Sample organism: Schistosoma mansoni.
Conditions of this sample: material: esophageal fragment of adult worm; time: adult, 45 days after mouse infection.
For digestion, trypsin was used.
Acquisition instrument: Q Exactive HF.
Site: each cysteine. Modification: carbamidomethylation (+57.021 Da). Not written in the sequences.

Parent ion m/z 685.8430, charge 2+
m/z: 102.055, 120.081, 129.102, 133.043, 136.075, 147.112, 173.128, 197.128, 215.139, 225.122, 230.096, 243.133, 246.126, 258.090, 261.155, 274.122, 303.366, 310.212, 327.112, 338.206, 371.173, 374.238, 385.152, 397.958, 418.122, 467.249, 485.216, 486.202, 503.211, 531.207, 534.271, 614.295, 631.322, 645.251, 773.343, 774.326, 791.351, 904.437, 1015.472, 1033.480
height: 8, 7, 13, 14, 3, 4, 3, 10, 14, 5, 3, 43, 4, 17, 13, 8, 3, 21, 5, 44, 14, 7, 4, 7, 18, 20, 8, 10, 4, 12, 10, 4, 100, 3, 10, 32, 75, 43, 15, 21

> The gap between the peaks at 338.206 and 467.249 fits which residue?
gap=129.043; residue=glutamate (E); residue mass=129.043

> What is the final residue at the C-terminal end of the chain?
Lysine [K].

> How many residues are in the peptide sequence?
Residue count: 11.

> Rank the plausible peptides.
(pyro)-QIIEICPCLNK (99%)

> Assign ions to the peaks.
E immonium 102.055
y1-H2O 129.102
C(cam) immonium 133.043
y1 147.112
a2 197.128
internal IE-CO 215.139
b2 225.122
internal CP-CO 230.096
internal IE 243.133
internal IC-CO 246.126
internal CP 258.090
y2 261.155
internal IC 274.122
a3 310.212
b3 338.206
internal ICP 371.173
y3 374.238
internal CPC 418.122
b4 467.249
internal PCLN 485.216
internal ICPC 531.207
y4 534.271
y5-NH3 614.295
y5 631.322
y6-NH3 774.326
y6 791.351
y7 904.437
y8-H2O 1015.472
y8 1033.480

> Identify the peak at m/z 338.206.
Identity of m/z 338.206: b3 - the first 3 residues (QII), charge 1+.

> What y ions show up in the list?
y1, y2, y3, y4, y5, y6, y7 and y8.

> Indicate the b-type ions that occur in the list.
b2, b3 and b4.

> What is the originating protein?
Smp_201600 (G4VCZ2), residues 84 to 94.